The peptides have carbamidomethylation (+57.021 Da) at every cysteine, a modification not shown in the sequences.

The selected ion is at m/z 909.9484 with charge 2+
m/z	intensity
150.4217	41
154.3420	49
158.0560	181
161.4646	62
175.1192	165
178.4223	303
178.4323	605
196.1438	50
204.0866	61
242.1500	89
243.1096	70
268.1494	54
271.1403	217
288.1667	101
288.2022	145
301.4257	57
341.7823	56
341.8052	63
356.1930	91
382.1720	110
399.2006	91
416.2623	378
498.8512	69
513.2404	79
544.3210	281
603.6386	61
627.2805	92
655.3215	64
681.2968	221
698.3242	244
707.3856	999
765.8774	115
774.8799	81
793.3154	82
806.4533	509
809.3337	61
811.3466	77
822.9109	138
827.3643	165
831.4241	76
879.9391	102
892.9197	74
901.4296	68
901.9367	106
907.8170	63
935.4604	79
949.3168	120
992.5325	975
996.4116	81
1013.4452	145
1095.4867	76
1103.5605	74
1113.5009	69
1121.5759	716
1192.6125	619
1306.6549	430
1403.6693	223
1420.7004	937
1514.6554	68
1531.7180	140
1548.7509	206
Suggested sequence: [+43.0058]-NLQNNAEWVYQGAIR
How sure: 80%
Explained peaks: y1 = 175.1192, y2 = 288.2022, y4 = 416.2623, y5 = 544.3210, y6 = 707.3856, y7 = 806.4533, y8 = 992.5325, y9 = 1121.5759, y10 = 1192.6125, y11 = 1306.6549, y12 = 1420.7004, y13 = 1548.7509, y13^2 = 774.8799, y14^2 = 831.4241, b1 = 158.0560, b2 = 271.1403, b3 = 399.2006, b4 = 513.2404, b5 = 627.2805, b6 = 698.3242, b7 = 827.3643, b8 = 1013.4452, y9-H2O = 1103.5605, y12-NH3 = 1403.6693, y13-H2O^2 = 765.8774, y14-NH3^2 = 822.9109, b3-NH3 = 382.1720, b6-NH3 = 681.2968, b8-NH3 = 996.4116, b9-NH3 = 1095.4867, b13-NH3 = 1514.6554, prec-NH3^2 = 901.4296, internal LQ = 242.1500, internal QN = 243.1096, internal LQN = 356.1930, prec-NH3^2 M+1 = 901.9367

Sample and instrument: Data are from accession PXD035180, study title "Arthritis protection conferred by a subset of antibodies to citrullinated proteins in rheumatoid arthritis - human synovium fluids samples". Species sampled: Homo sapiens. Experimental condition: material: synovial fluid, immunoprecipitated; clinical group: rheumatoid arthritis. Enzyme: trypsin. Acquisition: HCD on Orbitrap Fusion Lumos.